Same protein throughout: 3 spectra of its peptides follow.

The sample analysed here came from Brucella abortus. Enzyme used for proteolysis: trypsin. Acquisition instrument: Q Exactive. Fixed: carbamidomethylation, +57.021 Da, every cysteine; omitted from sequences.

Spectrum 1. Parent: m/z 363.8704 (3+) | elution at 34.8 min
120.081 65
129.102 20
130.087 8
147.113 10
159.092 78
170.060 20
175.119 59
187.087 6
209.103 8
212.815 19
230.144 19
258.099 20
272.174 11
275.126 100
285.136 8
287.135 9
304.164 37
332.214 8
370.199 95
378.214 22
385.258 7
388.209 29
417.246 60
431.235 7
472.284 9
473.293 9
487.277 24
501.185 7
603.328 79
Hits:
- HHLVWIER: 0.99
Ions assigned:
- b2, 275.126
- b3-H2O, 370.199
- y4, 603.328
- immonium W, 159.092
- y3, 417.246
- y1, 175.119
- y2, 304.164
- b3, 388.209
- b4, 487.277
- y2-NH3, 287.135

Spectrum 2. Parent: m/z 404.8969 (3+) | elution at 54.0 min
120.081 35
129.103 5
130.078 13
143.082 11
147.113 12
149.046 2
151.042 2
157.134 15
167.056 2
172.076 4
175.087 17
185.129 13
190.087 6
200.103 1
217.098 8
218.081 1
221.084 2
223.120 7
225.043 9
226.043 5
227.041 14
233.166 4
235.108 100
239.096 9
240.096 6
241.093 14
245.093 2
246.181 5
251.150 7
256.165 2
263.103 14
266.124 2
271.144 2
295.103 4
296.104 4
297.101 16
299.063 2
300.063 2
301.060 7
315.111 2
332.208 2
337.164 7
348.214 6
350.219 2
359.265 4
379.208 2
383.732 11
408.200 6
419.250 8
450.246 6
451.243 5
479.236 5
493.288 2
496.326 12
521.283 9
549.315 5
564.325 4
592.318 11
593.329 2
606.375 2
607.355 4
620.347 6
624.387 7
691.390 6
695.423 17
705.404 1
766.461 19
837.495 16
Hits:
- DFIAAAQHLVK: 0.99
Ions assigned:
- a2, 235.108
- immonium F, 120.081
- y7, 766.461
- y6, 695.423
- y8, 837.495
- internal IA-CO, 157.134
- b2, 263.103
- internal IA, 185.129
- y1, 147.113
- y4, 496.326
- internal AA, 143.082
- y7^2, 383.732
- y8^2, 419.250
- internal HL, 251.150
- internal AQH, 337.164
- y5, 624.387
- internal AAQH, 408.200
- y6^2, 348.214
- internal AQHL, 450.246
- y1-H2O, 129.103
- y2, 246.181
- y5-NH3, 607.355
- y3, 359.265
- internal IAA, 256.165
- internal QHL, 379.208
- b2-H2O, 245.093
- internal QH, 266.124
- internal HLV, 350.219
- internal AQ, 200.103

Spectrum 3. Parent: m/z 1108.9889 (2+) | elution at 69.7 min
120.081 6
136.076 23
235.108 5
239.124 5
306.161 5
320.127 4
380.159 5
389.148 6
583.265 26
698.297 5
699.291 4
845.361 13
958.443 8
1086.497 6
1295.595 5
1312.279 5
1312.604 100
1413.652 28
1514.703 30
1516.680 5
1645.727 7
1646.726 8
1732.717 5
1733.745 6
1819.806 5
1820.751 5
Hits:
- FSYSSMTTPEQLFDYNMR: 0.99
Ions assigned:
- y10, 1312.604
- y12, 1514.703
- y11, 1413.652
- y4, 583.265
- immonium Y, 136.076
- y6, 845.361
- y13 iso1, 1646.726
- y7, 958.443
- y13, 1645.727
- y8, 1086.497
- immonium F, 120.081
- y2, 306.161
- y5, 698.297
- b2, 235.108
- b3-H2O, 380.159
- y15, 1819.806
- y10-NH3, 1295.595
- internal SMT, 320.127

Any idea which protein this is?
PtrB, protease (ptrB, Q57EG6).

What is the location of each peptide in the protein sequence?
HHLVWIER (342-349), FSYSSMTTPEQLFDYNMR (393-410), DFIAAAQHLVK (524-534).

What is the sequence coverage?
Sequence coverage: 37/702 residues, 5%.